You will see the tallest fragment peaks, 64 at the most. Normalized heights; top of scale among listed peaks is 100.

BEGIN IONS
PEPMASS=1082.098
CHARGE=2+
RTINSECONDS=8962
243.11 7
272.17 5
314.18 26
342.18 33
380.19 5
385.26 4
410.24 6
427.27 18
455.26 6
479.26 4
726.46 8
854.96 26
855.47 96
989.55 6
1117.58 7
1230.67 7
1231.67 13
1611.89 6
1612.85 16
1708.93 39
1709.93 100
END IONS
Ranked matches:
- GAGGVIPPNAVLEFDVELLPR | very high
Modified residues: none
Chemical formula: C99H159N25O29
Cleavages seen: 10 of 20
Source protein: peptidylprolyl isomerase (CHLRE_16g675550v5, A0A2K3CVF0)
Observed mass: 2162.181 Da
Residues whose order the peaks leave open: G1-G3, P8-V11, E13-D15, V16-L18, P20-R21
Fragment assignments: y2 272.17, y3 385.26, y6 726.46, y9 1117.58, y10 1230.67, y14 1611.89, y15 1708.93, y15^2+ 854.96, y18^2+ 989.55, b4 243.11, b5 342.18, b6 455.26, a5 314.18, a6 427.27, internal PPNA 380.19, internal PPNAV 479.26

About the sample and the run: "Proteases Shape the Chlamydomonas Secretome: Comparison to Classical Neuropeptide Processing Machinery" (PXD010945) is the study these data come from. The material is from Chlamydomonas reinhardtii. Sample conditions: material: soluble secretome of mating gametes; extract: SDS-PAGE gel slice, tryptic digest. Protease for the digest: trypsin. Acquired on Orbitrap Fusion.